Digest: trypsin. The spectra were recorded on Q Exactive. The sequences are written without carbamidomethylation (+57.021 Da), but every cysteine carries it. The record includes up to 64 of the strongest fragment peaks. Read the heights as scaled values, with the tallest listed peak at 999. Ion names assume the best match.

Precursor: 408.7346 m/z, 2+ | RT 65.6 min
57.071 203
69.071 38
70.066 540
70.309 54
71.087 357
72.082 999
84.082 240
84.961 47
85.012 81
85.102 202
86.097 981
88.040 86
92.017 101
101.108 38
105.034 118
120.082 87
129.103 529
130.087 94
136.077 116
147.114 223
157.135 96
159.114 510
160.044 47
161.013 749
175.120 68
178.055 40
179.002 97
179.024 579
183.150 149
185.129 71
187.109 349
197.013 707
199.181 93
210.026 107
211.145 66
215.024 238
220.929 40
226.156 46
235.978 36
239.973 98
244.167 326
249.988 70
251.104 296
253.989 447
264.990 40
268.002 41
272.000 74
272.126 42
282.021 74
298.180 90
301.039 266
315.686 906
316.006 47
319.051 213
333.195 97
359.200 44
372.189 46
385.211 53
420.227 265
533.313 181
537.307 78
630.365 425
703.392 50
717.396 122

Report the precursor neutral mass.
M = (m/z − 1.00728) × 2 = 815.455 Da.

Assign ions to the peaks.
mz,ion
70.066,imm. P
72.082,imm. V
84.082,imm. K-NH3
86.097,imm. L/I
101.108,imm. K
129.103,y(1)-H2O
130.087,y(1)-NH3
147.114,y(1)
159.114,a(2)
183.150,internal-PL-CO
187.109,b(2)
211.145,internal-PL
298.180,internal-SPL
315.686,y(5)++
333.195,y(2)
359.200,y(6)++
385.211,internal-SPLS
420.227,y(3)
533.313,y(4)
630.365,y(5)
717.396,y(6)

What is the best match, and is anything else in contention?
1. VSPLSWK, firm, 99%

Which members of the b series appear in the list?
b2.

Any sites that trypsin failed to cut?
It has none.